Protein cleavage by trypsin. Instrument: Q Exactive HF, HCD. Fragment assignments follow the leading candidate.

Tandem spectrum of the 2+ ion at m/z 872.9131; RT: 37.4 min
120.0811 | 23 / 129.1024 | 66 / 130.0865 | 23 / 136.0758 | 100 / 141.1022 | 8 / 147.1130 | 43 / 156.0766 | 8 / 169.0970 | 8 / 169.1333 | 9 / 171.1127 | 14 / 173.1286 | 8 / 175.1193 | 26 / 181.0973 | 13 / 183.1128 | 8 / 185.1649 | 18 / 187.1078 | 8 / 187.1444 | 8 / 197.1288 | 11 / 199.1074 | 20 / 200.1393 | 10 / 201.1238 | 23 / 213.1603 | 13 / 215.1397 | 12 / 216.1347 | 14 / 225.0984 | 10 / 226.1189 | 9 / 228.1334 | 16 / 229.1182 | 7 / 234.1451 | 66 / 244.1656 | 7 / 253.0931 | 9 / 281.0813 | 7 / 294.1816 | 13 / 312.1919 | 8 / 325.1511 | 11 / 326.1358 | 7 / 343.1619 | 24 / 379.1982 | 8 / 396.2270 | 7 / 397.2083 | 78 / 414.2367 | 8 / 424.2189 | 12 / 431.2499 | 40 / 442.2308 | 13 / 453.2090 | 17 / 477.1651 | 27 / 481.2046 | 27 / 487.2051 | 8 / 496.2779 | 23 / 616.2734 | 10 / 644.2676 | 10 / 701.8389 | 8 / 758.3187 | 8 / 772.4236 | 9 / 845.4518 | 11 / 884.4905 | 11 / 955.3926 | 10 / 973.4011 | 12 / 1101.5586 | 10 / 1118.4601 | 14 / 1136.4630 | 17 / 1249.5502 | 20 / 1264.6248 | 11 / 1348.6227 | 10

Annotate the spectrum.
y1 +K (147.1130), y2 +S (234.1451), y3 +Y (397.2083), y4 +V (496.2779), y6 +YL (772.4236), y9 +NNT (1101.5586), y10 +Y (1264.6248), b2 +DL (229.1182), b4 +DH (481.2046), b5 +Y (644.2676), b6 +N (758.3187), b8 +NT (973.4011), b8(2+) (487.2051), b9 +Y (1136.4630), b10 +L (1249.5502), b11 +V (1348.6227), y1-H2O (129.1024), y1-NH3 (130.0865), y2-H2O (216.1347), y3-H2O (379.1982), b3-H2O (326.1358), b8-H2O (955.3926), b9-H2O (1118.4601), b10-H2O(2+) (616.2734), a2 (201.1238), a4 (453.2090), LV-CO internal (185.1649), LV internal (213.1603), DH-CO internal (225.0984), DH internal (253.0931), Imm-Y (136.0758)

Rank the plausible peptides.
DLDHYNNTYLVYSK, very high

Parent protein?
Glycine N-acyltransferase-like protein Keg1 (Keg1, Q9DCY0), residues 67 to 80.

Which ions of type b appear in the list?
b2, b4, b5, b6, b8, b9, b10 and b11.